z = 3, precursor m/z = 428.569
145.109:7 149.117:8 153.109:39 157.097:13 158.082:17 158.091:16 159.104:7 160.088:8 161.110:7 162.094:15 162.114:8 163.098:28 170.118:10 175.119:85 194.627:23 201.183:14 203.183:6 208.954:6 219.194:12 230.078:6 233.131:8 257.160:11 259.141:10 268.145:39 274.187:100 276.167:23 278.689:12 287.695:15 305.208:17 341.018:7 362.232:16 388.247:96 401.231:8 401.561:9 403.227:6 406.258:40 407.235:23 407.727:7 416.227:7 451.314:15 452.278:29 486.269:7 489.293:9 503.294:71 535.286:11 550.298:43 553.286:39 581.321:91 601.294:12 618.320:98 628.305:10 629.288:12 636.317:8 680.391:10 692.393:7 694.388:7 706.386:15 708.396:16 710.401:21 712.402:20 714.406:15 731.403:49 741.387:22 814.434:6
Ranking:
1. (+304.21)-TM(+15.99)IDNLTR, 99%
Mods: an iTRAQ 8-plex tag on the N-terminus and oxidation on M2
Elemental formula: C46[13C]7H94N15[15N]O18S
Calculated monoisotopic mass: 1282.6858 Da
Share of listed intensity explained: 31%
Cleavages seen: 6 of 7
From protein: Uncharacterized protein (PHATRDRAFT_34564, B7FV71)
Neutral mass: 1282.685 Da
Order not shown by the fragments: N5-L6
Annotated peaks: 158.091 = y1-17 | 175.119 = y1 | 259.141 = y2-17 | 276.167 = y2 | 406.258 = b1 | 407.235 = precursor-64^3+ | 486.269 = y4-17 | 503.294 = y4 | 535.286 = b2-18 | 601.294 = y5-17 | 618.320 = y5 | 731.403 = y6

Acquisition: This sample is of Phaeodactylum tricornutum origin. Recorded for this sample: material: cells. Digestion protease: trypsin. Acquisition instrument: LTQ Orbitrap Velos.